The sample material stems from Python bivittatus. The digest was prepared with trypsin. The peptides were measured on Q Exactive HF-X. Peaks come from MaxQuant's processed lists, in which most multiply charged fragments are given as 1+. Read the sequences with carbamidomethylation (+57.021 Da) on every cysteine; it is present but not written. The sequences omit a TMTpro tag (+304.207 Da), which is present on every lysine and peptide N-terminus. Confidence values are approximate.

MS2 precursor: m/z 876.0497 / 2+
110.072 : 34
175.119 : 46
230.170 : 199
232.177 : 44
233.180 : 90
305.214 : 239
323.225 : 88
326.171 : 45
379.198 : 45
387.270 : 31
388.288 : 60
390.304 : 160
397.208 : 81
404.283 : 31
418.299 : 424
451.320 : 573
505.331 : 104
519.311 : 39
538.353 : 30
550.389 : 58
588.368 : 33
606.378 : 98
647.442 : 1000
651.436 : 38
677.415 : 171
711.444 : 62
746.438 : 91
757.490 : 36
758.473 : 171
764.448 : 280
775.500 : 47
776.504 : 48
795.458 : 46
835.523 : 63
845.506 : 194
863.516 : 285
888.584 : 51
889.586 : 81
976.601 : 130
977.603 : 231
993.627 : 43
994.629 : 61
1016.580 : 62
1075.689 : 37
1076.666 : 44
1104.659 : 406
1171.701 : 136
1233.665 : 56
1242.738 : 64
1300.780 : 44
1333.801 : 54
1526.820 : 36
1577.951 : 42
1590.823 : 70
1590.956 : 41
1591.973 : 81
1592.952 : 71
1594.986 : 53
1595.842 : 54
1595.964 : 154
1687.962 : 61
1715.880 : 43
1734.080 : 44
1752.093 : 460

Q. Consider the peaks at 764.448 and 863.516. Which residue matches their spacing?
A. The gap is 99.068, which matches valine (V), residue mass 99.068.

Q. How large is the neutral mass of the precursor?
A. 1750.085 Da, found by subtracting 1.00728 from the m/z and multiplying the difference by 2.

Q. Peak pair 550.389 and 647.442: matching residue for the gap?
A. A gap of 97.053 fits proline (P), residue mass 97.053.

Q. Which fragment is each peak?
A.
  451.320 y1
  550.389 y2
  647.442 y3
  775.500 y4
  888.584 y5
  1333.801 y10
  418.299 b1
  505.331 b2
  606.378 b3
  677.415 b4
  764.448 b5
  863.516 b6
  976.601 b7
  1104.659 b8
  1300.780 b10
  757.490 y4-H2O
  758.473 y4-NH3
  588.368 b3-H2O
  746.438 b5-H2O
  845.506 b6-H2O
  390.304 a1
  835.523 a6
  1076.666 a8
  305.214 cleaved tag

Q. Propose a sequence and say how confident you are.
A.
1) ISTASVLQPVK | near certain